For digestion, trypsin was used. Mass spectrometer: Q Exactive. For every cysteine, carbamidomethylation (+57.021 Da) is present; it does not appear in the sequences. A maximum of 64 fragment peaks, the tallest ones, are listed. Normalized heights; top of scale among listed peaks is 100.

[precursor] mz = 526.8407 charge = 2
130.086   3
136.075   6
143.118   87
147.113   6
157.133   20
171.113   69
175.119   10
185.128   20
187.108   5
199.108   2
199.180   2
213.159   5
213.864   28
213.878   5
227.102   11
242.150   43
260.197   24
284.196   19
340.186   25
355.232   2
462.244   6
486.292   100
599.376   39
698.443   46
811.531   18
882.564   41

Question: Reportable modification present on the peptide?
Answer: Yes. Present: deamidation on Q8.

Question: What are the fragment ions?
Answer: 130.086 -> y1-NH3, 143.118 -> a2, 147.113 -> y1, 157.133 -> int(AL-CO), 171.113 -> b2, 185.128 -> int(AL), 199.108 -> int(PQ(deam)-CO), 213.159 -> int(LV), 227.102 -> int(PQ(deam)), 242.150 -> b3, 260.197 -> y2, 284.196 -> int(VAL), 340.186 -> int(LPQ(deam)), 355.232 -> b4, 486.292 -> y4, 599.376 -> y5, 698.443 -> y6, 811.531 -> y7, 882.564 -> y8

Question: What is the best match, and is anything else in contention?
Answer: AVALVLPQ(deam)LK (prob. 98%)

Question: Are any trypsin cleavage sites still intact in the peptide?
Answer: Zero missed sites.